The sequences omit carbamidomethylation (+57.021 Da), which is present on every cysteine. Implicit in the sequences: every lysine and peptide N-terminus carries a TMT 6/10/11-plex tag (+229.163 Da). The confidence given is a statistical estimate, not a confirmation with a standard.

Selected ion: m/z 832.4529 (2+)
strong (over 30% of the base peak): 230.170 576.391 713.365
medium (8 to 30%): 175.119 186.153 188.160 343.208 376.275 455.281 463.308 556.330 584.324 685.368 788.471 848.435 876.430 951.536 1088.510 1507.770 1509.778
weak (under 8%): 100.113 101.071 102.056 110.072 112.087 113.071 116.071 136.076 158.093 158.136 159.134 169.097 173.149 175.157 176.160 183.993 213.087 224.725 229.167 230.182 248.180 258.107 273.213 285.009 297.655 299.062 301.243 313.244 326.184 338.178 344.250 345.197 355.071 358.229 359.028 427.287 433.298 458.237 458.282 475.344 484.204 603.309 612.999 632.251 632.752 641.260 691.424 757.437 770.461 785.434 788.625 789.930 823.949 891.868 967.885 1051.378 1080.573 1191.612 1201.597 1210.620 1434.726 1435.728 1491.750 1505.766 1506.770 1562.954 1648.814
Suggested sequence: PQEEYPDLSK
Probability correct: 99%
Lower-ranked matches: -
Modified residues: only the fixed ones | Calculated monoisotopic mass: 1662.8870 Da | Error: +2.5 ppm | Share of listed intensity explained: 65% | Backbone bonds with an ion: 8 of 9
Peak identities:
- Q immonium, 101.071
- E immonium, 102.056
- Y immonium, 136.076
- int. PD, 213.087
- tag ion, 230.170
- int. QE, 258.107
- y1, 376.275
- a2, 427.287
- b2, 455.281
- y2, 463.308
- a3, 556.330
- y3, 576.391
- b3, 584.324
- a4, 685.368
- y4, 691.424
- b4, 713.365
- y5-H2O, 770.461
- y5, 788.471
- a5, 848.435
- b5, 876.430
- y6, 951.536
- y7, 1080.573
- b7, 1088.510
- y8-H2O, 1191.612
- b8, 1201.597

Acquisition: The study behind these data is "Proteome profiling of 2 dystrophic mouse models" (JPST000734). Organism: Mus musculus. Experimental condition: strain: C57BL/6 background; material: tibialis anterior muscle; health: mixed: healthy and Duchenne muscular dystrophy models; time: 80 weeks of age; multiplexed genotypes: wild type, mdx, mdx52 (3 mice each); fraction: IEF fraction 25. Digestion enzyme: trypsin. Run on Q Exactive, fragmented with HCD.